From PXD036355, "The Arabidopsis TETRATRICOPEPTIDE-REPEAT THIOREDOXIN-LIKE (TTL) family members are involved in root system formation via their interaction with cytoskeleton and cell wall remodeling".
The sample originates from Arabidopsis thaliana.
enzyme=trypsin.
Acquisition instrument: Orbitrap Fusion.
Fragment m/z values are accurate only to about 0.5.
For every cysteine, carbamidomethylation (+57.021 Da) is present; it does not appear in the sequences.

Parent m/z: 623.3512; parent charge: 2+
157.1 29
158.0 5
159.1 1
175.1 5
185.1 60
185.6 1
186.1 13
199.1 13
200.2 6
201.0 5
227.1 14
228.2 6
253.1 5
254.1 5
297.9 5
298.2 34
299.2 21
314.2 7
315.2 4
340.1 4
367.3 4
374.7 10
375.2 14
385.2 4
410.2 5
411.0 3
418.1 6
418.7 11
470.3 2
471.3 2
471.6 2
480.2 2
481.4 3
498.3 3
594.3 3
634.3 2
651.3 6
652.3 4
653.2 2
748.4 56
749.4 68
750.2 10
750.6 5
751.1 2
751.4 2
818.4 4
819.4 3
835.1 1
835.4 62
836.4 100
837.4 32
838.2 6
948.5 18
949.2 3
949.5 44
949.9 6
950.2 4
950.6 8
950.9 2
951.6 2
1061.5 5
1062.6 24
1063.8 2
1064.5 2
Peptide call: AILISPGNAAYR, very high
Molecular formula: C56H92N16O16 | Calculated mass: 1244.6877 Da | Mass error: +0.1 ppm | Intensity explained: 39% | Cleavages seen: 7 of 11 | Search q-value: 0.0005 | Observed mass: 1244.688 Da | Order not shown by the fragments: A1-I2, N8-Y11
Explained peaks:
- a2+ or y1-H2O+, 157.1
- y1+, 175.1
- b2+, 185.1
- b3+, 298.2
- y7++, 375.2
- y8++, 418.7
- b5+, 498.3
- y5+, 594.3
- y6+, 651.3
- y7+, 748.4
- y8-NH3+, 818.4
- y8+, 835.4
- y9+, 948.5
- y10+, 1061.5